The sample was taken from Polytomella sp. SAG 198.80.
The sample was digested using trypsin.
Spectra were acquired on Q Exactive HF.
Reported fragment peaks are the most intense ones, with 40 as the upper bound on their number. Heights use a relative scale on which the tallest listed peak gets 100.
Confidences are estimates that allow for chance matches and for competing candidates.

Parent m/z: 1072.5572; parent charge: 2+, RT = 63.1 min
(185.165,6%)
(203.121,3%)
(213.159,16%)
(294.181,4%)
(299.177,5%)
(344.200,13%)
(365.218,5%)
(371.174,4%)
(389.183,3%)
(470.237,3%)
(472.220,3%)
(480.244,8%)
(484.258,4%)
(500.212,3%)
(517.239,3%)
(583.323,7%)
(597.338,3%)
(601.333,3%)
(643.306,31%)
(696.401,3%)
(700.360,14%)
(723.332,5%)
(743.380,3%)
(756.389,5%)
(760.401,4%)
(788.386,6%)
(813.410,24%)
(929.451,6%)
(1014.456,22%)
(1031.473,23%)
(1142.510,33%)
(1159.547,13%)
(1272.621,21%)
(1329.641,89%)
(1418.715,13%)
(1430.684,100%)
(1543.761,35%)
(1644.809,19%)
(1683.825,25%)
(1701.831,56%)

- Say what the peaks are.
  a2 = 185.165, b2 = 213.159, y2 = 294.181, b3 = 344.200, y3 = 365.218, internal-W[Dioxidation]GI = 389.183, y4 = 480.244, internal-GLQW[Dioxidation] = 517.239, b6-H2O = 583.323, b6 = 601.333, y5 = 643.306, b7-H2O = 696.401, y6 = 756.389, y7 = 813.410, y8-NH3 = 1014.456, y8 = 1031.473, y9-NH3 = 1142.510, y9 = 1159.547, y10 = 1272.621, y11 = 1329.641, y12 = 1430.684, y13 = 1543.761, y14 = 1644.809, y15-H2O = 1683.825, y15 = 1701.831

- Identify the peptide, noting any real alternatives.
  IVMVGTLTGLQW[Dioxidation]GIYDAFK 90%